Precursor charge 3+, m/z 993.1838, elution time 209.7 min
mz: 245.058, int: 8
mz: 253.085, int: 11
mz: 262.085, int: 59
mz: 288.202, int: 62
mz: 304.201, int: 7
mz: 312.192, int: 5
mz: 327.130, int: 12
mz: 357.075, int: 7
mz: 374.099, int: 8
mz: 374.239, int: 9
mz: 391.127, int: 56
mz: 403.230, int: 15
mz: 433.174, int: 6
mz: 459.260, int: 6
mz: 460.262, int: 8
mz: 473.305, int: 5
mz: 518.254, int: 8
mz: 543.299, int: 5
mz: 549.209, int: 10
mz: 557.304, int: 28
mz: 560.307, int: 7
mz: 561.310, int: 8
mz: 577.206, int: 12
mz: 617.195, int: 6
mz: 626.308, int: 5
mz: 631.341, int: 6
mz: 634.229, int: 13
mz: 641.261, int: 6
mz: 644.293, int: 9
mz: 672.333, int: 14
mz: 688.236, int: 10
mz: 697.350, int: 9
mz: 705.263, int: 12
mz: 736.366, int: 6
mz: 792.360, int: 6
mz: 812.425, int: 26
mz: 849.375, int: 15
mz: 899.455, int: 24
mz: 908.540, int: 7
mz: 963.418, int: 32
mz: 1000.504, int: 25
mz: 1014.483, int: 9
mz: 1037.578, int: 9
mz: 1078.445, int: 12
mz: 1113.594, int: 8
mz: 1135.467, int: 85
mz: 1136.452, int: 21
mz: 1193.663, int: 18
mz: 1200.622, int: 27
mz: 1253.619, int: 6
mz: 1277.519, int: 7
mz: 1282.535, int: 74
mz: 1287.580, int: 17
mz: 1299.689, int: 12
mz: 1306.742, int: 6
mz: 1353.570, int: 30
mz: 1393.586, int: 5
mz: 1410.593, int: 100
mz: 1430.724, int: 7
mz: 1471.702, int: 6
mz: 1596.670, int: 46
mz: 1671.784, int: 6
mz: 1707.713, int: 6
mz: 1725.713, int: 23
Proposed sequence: RLEASDGGLDSADLAAELGVEHQAVVGAVK
Reliability: 0.90
Modifications: none
Chemical formula: C126H209N37O46
Precursor error: +4.8 ppm
Measured neutral mass: 2976.530 Da
Order taken from the database: R1-S5, G7-L9, S11-D13, L14-A15, A16-E17, G19-V20, H22-V25, G27-K30
Fragment matches: y4 = 374.24, y5 = 473.31, b5 = 557.30, y11-NH3++ = 560.31, b13++ = 644.29, b6 = 672.33, b9 = 899.46, y9 = 908.54, b10 = 1014.48, y10 = 1037.58, y12 = 1193.66, b13 = 1287.58, y13 = 1306.74, b15 = 1471.70, b17 = 1671.78

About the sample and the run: Species in the dataset: Callithrix jacchus and Mus musculus. Experimental condition: health: normal; time: adult; extract: postsynaptic density fraction. The digest was prepared with trypsin. Instrument: Q Exactive HF-X (fragmentation by HCD).